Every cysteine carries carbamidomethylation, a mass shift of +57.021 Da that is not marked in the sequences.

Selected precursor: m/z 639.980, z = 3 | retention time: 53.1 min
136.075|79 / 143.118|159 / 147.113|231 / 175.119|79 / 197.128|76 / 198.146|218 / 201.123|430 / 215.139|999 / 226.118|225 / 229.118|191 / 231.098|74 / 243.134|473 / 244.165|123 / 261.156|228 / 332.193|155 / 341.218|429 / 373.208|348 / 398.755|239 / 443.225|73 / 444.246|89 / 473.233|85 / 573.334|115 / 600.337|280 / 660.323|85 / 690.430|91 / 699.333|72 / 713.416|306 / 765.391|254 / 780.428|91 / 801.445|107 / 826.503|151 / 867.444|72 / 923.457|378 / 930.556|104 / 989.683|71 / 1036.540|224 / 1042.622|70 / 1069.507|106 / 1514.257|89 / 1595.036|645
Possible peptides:
1. LEEDNDCIKDLLQANK	90%
Molecular formula: C79H132N22O31S | Calculated monoisotopic mass: 1916.9150 Da | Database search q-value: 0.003
Annotated peaks: a2 215.139; b2 243.134; y1 147.113; y2 261.156; y3 332.193; y5 573.334; y7 801.445; y4-NH3 443.225; y9 1042.622

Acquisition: Taxonomy: Schistosoma mansoni. Recorded for this sample: material: esophageal fragment of adult worm; time: adult, 45 days after mouse infection. Peptides were generated by digestion with trypsin. Mass spectrometer: Q Exactive HF.